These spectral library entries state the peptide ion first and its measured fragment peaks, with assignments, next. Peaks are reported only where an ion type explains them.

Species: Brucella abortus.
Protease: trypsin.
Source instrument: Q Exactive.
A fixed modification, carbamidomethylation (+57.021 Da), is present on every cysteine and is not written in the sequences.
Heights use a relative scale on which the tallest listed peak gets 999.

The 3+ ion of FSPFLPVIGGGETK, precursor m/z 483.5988
120.081 339 Imm-F
129.103 114 y1-H2O
147.113 77 y1
169.134 78 internal PV-CO
187.072 74 internal GE
197.129 207 internal PV
207.113 207 a2
245.128 376 internal PF
248.161 284 y2
332.161 126 b3
358.213 301 internal PFL
491.246 77 y5
548.269 999 y6
592.313 217 b5
661.352 508 y7
760.425 77 y8
857.466 213 y9
Conf.: high

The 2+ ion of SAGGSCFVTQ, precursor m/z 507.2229
120.081 335 Imm-F
130.051 843 y1-NH3
131.082 388 a2
133.044 38 Imm-C(cam)
147.078 999 y1
159.077 244 b2
202.084 26 internal GGS
216.098 18 b3
230.115 188 y2-H2O
231.097 215 y2-NH3
248.123 960 y2
273.119 27 b4
280.112 103 internal CF-CO
308.107 121 internal CF
329.183 32 y3-H2O
342.142 72 b5-H2O
348.190 19 internal FVT
360.152 22 b5
395.141 31 internal SCF
407.173 75 internal CFV
502.172 94 b6-H2O
520.182 28 b6
639.258 25 a7
649.242 71 b7-H2O
667.251 29 b7
Conf.: high

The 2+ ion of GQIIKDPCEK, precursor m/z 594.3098
130.087 52 y1-NH3
133.043 15 Imm-C(cam)
147.113 75 y1
158.093 18 a2
169.061 216 b2-NH3
186.089 879 b2
242.186 22 internal IK
276.157 26 y2
282.146 19 b3-NH3
357.215 25 internal IKD
387.135 97 internal PCE
412.255 30 b4
436.187 91 y3
445.229 21 y7²⁺
470.299 28 internal IIKD
501.770 17 y8²⁺
515.225 25 y4-H2O
533.240 999 y4
630.260 50 y5-H2O
637.363 19 b6-H2O
648.268 147 y5
655.378 182 b6
776.364 297 y6
889.448 352 y7
1002.531 152 y8
Conf.: high